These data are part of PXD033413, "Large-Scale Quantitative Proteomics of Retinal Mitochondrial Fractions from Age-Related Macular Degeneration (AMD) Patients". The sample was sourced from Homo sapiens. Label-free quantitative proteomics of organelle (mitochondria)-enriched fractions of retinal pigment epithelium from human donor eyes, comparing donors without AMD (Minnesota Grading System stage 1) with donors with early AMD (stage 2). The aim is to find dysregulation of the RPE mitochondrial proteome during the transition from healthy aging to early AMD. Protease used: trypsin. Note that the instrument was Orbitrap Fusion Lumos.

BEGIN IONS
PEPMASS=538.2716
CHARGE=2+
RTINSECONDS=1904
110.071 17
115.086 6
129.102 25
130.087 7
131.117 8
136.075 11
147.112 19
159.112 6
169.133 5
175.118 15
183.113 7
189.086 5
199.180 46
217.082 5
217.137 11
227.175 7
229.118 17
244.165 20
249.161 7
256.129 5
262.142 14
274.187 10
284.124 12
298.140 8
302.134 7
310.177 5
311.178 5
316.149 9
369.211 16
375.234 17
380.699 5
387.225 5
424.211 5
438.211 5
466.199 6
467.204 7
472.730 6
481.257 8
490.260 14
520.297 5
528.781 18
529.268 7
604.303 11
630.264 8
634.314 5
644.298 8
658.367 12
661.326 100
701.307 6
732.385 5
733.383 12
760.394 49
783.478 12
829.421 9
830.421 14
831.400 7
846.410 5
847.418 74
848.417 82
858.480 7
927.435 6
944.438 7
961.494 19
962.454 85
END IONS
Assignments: 661.326: y(6), 962.454: y(9), 847.418: y(8), 760.394: y(7), 229.118: b(2), 375.234: y(3), 175.118: y(1), 490.260: y(4), 284.124: internal N(+0.98)SV-18, 604.303: y(5), 829.421: y(8)-18, 316.149: b(3), 644.298: y(6)-17, 298.140: b(3)-18, 944.438: y(9)-18, 529.268: parent-18^2+, 302.134: internal N(+0.98)SV, 701.307: b(7), 424.211: y(8)^2+, 380.699: y(7)^2+
Leading candidate: LN(+0.98)SVGNDLSR (99%)
PTMs: deamidation on N2
Elemental formula: C43H74N14O18
Calculated monoisotopic mass: 1074.5306 Da
Mass error: -1.8 ppm
Intensity explained: 47%
Bonds covered: 8 of 9
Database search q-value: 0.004
Source protein: Integrin beta-8 (ITGB8, P26012)
Location: 166-175
Organism: Homo sapiens
Observed mass: 1074.529 Da
Stretches of unproven order: L8-S9